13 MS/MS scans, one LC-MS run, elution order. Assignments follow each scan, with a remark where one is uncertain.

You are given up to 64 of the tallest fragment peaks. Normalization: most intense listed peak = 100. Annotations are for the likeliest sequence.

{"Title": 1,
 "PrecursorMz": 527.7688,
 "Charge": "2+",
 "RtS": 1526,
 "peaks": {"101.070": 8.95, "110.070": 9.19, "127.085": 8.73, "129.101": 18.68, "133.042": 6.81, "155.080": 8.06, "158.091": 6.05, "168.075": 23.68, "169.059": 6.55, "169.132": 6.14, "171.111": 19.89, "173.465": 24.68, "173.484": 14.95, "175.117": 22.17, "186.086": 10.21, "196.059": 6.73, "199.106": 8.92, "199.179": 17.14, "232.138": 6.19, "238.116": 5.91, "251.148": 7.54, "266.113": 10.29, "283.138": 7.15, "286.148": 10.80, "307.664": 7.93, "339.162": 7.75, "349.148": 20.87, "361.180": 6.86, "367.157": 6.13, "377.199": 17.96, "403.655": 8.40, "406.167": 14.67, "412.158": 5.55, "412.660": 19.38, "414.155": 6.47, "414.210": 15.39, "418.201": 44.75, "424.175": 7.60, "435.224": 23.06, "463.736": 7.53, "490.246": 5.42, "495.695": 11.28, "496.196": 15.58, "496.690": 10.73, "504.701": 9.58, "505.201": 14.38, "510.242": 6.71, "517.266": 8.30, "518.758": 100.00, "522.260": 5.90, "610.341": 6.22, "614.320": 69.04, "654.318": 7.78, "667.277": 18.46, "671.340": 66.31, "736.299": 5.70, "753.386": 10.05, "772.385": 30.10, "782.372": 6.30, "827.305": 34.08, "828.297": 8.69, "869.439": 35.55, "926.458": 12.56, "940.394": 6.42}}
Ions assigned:
* 101.070 = a1
* 127.085 = GP-CO internal
* 155.080 = GP internal
* 158.091 = a2
* 168.075 = b2-H2O
* 169.059 = b2-NH3
* 171.111 = PT-CO internal
* 175.117 = y1
* 186.086 = b2
* 199.106 = PT internal
* 266.113 = b3-NH3
* 283.138 = b3
* 307.664 = y5^2
* 361.180 = y2
* 367.157 = b4-NH3
* 418.201 = y3
* 424.175 = b5-NH3
* 435.224 = y8^2
* 463.736 = y9^2
* 517.266 = y4
* 518.758 = precursor-H2O^2
* 614.320 = y5
* 654.318 = y6-NH3
* 671.340 = y6
* 772.385 = y7
* 869.439 = y8
* 926.458 = y9
Putative peptide: QGPTGPVGE[Carbamidomethyl]R (confidence 75%)

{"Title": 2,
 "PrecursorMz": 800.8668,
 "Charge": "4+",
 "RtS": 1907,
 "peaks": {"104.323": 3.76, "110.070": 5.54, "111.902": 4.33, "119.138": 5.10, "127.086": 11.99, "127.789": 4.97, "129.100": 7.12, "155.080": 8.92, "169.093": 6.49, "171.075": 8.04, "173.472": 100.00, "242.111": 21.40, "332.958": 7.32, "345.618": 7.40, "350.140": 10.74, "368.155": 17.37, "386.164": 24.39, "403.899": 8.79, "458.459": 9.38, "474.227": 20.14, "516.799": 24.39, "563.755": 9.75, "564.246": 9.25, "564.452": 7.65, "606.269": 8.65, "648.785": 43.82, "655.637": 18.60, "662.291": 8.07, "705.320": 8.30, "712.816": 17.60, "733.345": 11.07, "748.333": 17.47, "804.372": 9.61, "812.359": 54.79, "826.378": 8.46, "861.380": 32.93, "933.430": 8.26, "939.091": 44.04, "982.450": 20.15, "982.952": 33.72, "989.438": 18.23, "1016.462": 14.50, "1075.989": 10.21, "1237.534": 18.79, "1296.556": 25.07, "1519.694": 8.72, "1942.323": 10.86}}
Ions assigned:
* 110.070 = immonium H
* 127.086 = a2
* 155.080 = b2
* 171.075 = P[Oxidation]G internal
* 242.111 = b3
* 368.155 = b5-H2O
* 386.164 = b5
* 474.227 = y4
* 563.755 = y11^2
* 564.246 = P[Oxidation]GHQGA internal
* 648.785 = y13^2
* 662.291 = y6
* 712.816 = y15^2
* 748.333 = y16^2
* 812.359 = y18^2
* 861.380 = y9
* 939.091 = y31^3
* 982.450 = y22^2
* 982.952 = y22^2 M+1
* 989.438 = y10
* 1237.534 = b14
* 1296.556 = y13
Putative peptide: GPSGSPGPDGNKGEP[Oxidation]GAVGAAGAP[Oxidation]GHQGAAGMP[Oxidation]GER (confidence 35%)

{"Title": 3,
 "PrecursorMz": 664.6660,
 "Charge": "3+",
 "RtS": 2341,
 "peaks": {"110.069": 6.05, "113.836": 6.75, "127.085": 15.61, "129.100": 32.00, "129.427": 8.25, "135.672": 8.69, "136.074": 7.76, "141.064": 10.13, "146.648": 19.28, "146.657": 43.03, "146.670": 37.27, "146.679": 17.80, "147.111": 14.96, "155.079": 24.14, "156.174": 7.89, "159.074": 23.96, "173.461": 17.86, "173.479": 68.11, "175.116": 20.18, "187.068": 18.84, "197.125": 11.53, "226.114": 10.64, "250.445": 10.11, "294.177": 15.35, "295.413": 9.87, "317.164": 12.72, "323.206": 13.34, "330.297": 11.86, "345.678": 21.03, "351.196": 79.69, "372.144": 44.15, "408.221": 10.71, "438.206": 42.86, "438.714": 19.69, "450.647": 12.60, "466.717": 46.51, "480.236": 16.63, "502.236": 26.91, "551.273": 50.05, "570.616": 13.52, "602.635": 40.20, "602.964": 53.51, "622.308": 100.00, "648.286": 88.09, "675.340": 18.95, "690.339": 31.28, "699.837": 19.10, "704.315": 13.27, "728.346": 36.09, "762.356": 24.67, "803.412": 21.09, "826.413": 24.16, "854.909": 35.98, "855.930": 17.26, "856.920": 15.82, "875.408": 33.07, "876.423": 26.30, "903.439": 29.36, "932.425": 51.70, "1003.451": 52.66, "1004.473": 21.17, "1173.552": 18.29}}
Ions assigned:
* 159.074 = a2
* 175.116 = y1
* 187.068 = b2
* 351.196 = PGPV internal
* 438.206 = y8^2
* 466.717 = y9^2
* 502.236 = y10^2
* 602.635 = y19^3
* 602.964 = y19^3 M+1
* 675.340 = y6
* 699.837 = y14^2
* 728.346 = y15^2
* 762.356 = y7
* 826.413 = y17^2
* 854.909 = y18^2
* 875.408 = y8
* 903.439 = y19^2
* 932.425 = y9
* 1003.451 = y10
* 1173.552 = y12
Putative peptide: GEPGPVGPQGLAGP[Oxidation]SGEEGKR (confidence 40%)

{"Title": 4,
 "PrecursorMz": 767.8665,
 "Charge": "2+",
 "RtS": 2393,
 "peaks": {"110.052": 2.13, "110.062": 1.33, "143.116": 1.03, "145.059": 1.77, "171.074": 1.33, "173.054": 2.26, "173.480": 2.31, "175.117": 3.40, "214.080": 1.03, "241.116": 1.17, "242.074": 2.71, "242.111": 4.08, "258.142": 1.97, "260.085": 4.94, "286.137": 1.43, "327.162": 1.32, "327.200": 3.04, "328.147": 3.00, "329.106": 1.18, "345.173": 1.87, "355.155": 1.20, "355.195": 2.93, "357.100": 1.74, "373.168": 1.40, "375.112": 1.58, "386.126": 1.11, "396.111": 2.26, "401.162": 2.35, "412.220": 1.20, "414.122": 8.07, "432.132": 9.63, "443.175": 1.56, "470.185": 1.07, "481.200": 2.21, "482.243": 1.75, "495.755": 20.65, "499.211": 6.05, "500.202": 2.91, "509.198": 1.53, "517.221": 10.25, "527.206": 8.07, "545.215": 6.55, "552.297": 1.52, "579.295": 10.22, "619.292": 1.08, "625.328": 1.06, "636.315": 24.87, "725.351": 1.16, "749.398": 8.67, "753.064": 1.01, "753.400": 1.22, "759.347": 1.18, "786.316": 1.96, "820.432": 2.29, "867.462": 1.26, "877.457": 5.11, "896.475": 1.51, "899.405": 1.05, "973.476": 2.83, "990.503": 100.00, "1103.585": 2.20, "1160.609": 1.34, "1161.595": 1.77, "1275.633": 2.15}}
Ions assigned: -
Putative peptide: not identified

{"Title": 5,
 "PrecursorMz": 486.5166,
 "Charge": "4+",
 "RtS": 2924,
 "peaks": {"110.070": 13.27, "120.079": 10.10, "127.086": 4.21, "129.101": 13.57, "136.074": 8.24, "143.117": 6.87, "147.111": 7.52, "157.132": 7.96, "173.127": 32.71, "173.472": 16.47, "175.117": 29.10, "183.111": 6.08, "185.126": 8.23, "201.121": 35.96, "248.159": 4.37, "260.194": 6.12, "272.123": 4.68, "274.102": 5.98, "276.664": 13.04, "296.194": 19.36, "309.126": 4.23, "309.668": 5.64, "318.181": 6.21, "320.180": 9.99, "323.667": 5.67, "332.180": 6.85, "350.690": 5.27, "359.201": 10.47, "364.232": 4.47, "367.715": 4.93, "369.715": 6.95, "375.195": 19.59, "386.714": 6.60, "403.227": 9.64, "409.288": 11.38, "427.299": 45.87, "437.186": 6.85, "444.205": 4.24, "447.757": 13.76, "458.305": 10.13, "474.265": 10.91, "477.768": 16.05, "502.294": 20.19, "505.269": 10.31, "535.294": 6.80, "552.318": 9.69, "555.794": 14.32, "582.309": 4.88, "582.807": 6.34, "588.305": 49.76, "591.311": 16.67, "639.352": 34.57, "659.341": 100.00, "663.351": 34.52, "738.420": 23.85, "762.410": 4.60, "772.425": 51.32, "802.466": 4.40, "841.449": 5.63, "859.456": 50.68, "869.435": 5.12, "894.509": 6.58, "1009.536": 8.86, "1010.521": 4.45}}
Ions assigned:
* 110.070 = immonium H
* 175.117 = y1
* 272.123 = N[Deamidated]GV internal
* 274.102 = TN[Deamidated]G internal
* 309.126 = HGN internal
* 320.180 = y5^2
* 323.667 = b6-NH3^2
* 332.180 = b6^2
* 364.232 = b3
* 369.715 = y6^2
* 403.227 = y3
* 437.186 = HGNQ internal
* 447.757 = y8^2
* 502.294 = y4
* 505.269 = y9^2
* 535.294 = b5
* 555.794 = y10^2
* 582.309 = y11-H2O^2
* 582.807 = y11-H2O^2 M+1
* 591.311 = y11^2
* 639.352 = y5
* 663.351 = b6
* 738.420 = y6
* 894.509 = y8
* 1009.536 = y9
Putative peptide: IIHGNQVATN[Deamidated]GVVHVIDR (confidence 99%)
PTMs: deamidation on N10
Molecular formula: C84H139N27O26
Monoisotopic mass: 1942.0385 Da
Cleavages seen: 12 of 17
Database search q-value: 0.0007

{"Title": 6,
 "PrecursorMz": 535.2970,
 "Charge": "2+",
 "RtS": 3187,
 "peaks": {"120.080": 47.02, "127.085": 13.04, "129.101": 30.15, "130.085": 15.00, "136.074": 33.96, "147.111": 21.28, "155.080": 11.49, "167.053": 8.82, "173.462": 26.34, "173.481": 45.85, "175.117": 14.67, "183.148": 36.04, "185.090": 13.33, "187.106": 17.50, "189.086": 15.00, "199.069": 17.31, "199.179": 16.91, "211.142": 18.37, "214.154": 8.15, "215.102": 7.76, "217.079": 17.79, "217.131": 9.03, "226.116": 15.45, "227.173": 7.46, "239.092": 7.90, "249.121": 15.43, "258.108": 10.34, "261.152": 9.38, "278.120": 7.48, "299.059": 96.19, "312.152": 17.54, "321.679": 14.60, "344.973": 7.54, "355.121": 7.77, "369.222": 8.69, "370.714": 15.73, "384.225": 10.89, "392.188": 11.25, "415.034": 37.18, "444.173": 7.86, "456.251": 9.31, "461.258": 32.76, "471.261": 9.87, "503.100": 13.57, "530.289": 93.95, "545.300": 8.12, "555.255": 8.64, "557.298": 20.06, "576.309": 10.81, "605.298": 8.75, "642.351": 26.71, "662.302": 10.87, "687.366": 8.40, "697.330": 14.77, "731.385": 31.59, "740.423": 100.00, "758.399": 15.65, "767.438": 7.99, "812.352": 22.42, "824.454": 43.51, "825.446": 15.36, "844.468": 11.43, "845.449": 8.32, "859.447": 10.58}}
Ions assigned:
* 120.080 = immonium F
* 175.117 = y1
* 217.131 = a2
* 369.222 = y3
* 384.225 = y7^2
* 456.251 = y4
* 461.258 = y9^2
* 557.298 = y5
* 767.438 = y7
* 824.454 = y8
Putative peptide: FPGPITSPPR via the M+1 peak (confidence 95%)
PTMs: none
Molecular formula: C50H77N13O13
Monoisotopic mass: 1067.5764 Da
Cleavages seen: 7 of 9
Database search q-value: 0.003

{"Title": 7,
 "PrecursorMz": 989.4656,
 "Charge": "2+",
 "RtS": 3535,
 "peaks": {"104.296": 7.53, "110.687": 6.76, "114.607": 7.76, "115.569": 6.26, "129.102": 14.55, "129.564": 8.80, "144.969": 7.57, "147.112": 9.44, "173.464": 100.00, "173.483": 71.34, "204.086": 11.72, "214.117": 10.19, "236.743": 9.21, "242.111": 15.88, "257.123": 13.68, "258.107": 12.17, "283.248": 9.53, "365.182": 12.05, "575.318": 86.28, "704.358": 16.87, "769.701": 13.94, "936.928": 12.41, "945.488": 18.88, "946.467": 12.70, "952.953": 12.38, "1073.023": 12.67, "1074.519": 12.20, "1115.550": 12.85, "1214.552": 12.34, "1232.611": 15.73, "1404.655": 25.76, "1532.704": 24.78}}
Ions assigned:
* 129.102 = y1-H2O
* 147.112 = y1
* 242.111 = b3-H2O
* 257.123 = AGQ internal
* 365.182 = y3
* 575.318 = y5
* 704.358 = y6
* 936.928 = y19-NH3^2
* 1232.611 = y11
* 1404.655 = y13
* 1532.704 = y15
Putative peptide: STAGQGAGDSAEQLEPLSMK via the M+1 peak (confidence 90%)
PTMs: none
Molecular formula: C80H133N23O33S
Monoisotopic mass: 1975.9157 Da
Cleavages seen: 7 of 19
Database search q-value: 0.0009

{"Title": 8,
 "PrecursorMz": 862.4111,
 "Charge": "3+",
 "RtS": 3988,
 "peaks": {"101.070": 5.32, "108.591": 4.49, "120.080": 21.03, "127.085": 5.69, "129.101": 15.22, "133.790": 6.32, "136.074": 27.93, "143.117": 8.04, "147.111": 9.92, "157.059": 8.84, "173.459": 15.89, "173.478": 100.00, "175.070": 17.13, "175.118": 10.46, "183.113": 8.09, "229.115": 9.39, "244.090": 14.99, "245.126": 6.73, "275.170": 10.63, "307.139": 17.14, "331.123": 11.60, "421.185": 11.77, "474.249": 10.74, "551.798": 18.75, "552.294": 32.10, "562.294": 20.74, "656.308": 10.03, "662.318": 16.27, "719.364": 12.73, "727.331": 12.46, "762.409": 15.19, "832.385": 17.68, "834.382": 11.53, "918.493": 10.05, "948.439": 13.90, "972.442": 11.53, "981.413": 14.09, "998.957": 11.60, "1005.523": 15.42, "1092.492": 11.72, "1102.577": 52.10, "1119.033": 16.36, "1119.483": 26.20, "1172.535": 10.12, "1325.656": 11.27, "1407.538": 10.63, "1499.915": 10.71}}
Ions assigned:
* 101.070 = immonium Q
* 120.080 = immonium F
* 129.101 = y1-H2O
* 136.074 = immonium Y
* 147.111 = y1
* 157.059 = b2-H2O
* 175.070 = b2
* 244.090 = b3-H2O
* 275.170 = y2
* 331.123 = b4-H2O
* 551.798 = y10^2
* 562.294 = y4
* 762.409 = y6
* 918.493 = y8
* 1005.523 = y9
* 1102.577 = y10
Putative peptide: SSSSPVTC[Carbamidomethyl]HATGFYPSGVTVTWQK via the M+1 peak (confidence 90%)
PTMs: carbamidomethylation on C8
Molecular formula: C114H170N30O37S
Monoisotopic mass: 2583.2064 Da
Cleavages seen: 8 of 23
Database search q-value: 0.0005

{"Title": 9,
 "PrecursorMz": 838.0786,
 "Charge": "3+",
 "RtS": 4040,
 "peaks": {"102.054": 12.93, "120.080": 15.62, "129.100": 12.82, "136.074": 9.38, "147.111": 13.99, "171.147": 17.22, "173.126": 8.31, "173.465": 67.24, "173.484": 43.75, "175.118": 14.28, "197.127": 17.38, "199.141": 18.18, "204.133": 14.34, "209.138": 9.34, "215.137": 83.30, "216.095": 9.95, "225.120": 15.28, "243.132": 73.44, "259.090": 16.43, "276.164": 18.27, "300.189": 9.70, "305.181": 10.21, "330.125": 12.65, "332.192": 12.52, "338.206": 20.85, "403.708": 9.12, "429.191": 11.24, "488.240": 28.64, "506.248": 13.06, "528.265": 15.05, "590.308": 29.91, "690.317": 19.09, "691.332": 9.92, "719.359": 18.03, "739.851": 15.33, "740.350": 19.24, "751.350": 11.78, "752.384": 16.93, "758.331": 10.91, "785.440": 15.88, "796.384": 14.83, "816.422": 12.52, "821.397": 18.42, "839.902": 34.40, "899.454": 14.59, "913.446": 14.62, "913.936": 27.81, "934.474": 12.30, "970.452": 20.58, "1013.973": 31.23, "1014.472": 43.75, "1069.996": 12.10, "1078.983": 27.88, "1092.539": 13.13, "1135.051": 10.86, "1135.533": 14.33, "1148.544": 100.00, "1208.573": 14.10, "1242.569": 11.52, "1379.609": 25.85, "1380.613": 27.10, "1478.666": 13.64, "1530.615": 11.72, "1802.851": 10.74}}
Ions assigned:
* 102.054 = a1
* 120.080 = immonium F
* 129.100 = y1-H2O
* 147.111 = y1
* 204.133 = y2
* 215.137 = a2
* 225.120 = b2-H2O
* 243.132 = b2
* 300.189 = SLV internal
* 305.181 = y3
* 338.206 = b3-H2O
* 590.308 = y6
* 690.317 = y14^2
* 719.359 = y7
* 739.851 = y15^2
* 740.350 = y15^2 M+1
* 796.384 = y16^2
* 839.902 = y17^2
* 913.446 = y18^2
* 934.474 = y9
* 970.452 = y19^2
* 1013.973 = y20^2
* 1014.472 = y20^2 M+1
* 1069.996 = y21-NH3^2
* 1092.539 = y11
* 1135.051 = y22^2
* 1379.609 = y14
* 1380.613 = y14 M+1
* 1478.666 = y15
Putative peptide: ELLESNFSLVGDDGTSKEPTSTGK via the M+1 peak (confidence 98%)
PTMs: none
Molecular formula: C106H171N27O43
Monoisotopic mass: 2510.2024 Da
Cleavages seen: 15 of 23
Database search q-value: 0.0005

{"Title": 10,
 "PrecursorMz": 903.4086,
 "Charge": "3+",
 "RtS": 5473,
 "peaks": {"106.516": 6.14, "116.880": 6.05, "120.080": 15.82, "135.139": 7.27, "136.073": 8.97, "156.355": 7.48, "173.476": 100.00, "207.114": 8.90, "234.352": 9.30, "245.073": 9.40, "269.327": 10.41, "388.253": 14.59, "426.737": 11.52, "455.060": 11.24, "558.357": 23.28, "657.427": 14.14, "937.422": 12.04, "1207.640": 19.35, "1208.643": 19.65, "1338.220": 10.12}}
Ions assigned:
* 120.080 = immonium F
* 388.253 = y3
* 558.357 = y5
* 657.427 = y6
* 1207.640 = y11
* 1208.643 = y11 M+1
Putative peptide: LNEEDDDPDDNEVGC[Carbamidomethyl]SFVVGLIQK via the M+1 peak (confidence 60%)

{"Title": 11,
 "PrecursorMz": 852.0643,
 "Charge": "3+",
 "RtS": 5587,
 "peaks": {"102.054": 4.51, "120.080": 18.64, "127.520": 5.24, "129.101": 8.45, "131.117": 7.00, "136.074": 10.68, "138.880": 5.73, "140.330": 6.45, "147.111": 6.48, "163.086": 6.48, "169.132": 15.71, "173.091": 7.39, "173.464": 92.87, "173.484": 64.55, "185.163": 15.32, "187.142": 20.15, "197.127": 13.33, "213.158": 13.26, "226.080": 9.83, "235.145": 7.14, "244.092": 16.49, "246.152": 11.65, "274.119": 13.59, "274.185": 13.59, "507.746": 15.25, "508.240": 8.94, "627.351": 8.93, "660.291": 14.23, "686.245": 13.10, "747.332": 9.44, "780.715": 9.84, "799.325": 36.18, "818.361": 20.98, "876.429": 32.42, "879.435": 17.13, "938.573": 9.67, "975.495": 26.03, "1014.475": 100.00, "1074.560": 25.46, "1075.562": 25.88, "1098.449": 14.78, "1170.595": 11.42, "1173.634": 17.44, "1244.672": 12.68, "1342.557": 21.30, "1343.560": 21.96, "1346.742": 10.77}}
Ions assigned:
* 102.054 = immonium E
* 120.080 = immonium F
* 163.086 = a1
* 246.152 = y2
* 507.746 = y10^2
* 660.291 = y6
* 686.245 = b5
* 747.332 = y7
* 799.325 = b6
* 818.361 = y8
* 1014.475 = y10
* 1098.449 = b9
* 1342.557 = b11
* 1343.560 = b11 M+1
Putative peptide: [Carbamyl]-FNDEHIPDSPFVVPVASPSDDAR (confidence 35%)

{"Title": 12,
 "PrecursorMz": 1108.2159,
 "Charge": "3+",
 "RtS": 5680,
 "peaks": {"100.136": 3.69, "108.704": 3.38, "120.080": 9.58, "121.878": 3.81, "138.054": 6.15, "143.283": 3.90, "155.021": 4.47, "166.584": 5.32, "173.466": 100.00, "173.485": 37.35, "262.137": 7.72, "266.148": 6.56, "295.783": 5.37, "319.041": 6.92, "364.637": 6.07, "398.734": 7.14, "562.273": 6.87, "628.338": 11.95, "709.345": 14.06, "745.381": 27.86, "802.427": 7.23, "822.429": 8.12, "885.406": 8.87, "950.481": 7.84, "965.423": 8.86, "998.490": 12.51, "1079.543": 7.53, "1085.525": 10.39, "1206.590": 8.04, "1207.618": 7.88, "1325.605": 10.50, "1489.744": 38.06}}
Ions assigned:
* 120.080 = immonium F
* 262.137 = y2
* 562.273 = y5
* 709.345 = y6
* 745.381 = y13^2
* 822.429 = y7
* 885.406 = b8
* 950.481 = y8
* 998.490 = b9
* 1085.525 = b10
* 1206.590 = y10
* 1489.744 = y13
Putative peptide: ISHEPSYALSVSDFADLPSVQQQIFSNVDK via the M+1 peak (confidence 90%)
PTMs: none
Molecular formula: C148H225N37O50
Monoisotopic mass: 3320.6201 Da
Cleavages seen: 10 of 29
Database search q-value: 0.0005

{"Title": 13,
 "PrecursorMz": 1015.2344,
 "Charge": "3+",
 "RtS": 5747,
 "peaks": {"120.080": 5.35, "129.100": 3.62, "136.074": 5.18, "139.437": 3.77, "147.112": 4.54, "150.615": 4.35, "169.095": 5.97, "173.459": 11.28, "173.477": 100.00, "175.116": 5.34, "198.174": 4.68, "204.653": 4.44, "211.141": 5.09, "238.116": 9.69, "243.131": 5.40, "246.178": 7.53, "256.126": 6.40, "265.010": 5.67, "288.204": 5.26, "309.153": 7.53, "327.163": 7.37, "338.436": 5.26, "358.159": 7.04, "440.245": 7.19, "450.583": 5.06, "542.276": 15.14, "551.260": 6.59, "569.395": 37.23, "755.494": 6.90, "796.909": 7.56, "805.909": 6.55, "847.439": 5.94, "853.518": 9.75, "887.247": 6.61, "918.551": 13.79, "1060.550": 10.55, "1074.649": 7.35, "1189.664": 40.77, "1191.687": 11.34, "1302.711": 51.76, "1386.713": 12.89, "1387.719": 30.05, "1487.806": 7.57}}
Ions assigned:
* 129.100 = y1-H2O
* 136.074 = immonium Y
* 147.112 = y1
* 238.116 = PAS-H2O internal
* 246.178 = y2
* 256.126 = PAS internal
* 327.163 = PASA internal
* 440.245 = b4-H2O
* 542.276 = b5-NH3
* 569.395 = y5
* 755.494 = y7
* 805.909 = b16-H2O^2
* 918.551 = y8
* 1060.550 = b10
* 1074.649 = y10
* 1189.664 = y11
Putative peptide: LKDTTDTSVVLEPASAILN[Deamidated]GVYSVPLIVK (confidence 90%)
PTMs: deamidation on N19
Molecular formula: C138H231N31O45
Monoisotopic mass: 3042.6740 Da
Cleavages seen: 8 of 28

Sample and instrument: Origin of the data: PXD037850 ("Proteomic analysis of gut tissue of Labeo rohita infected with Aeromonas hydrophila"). The analysed material came from Labeo rohita. Conditions of this sample: material: intestine tissue; treatment: vehicle (PBS injection); time: 48 hours post infection. The digest was prepared with trypsin. MS2 spectra: HCD, acquired on Orbitrap Fusion.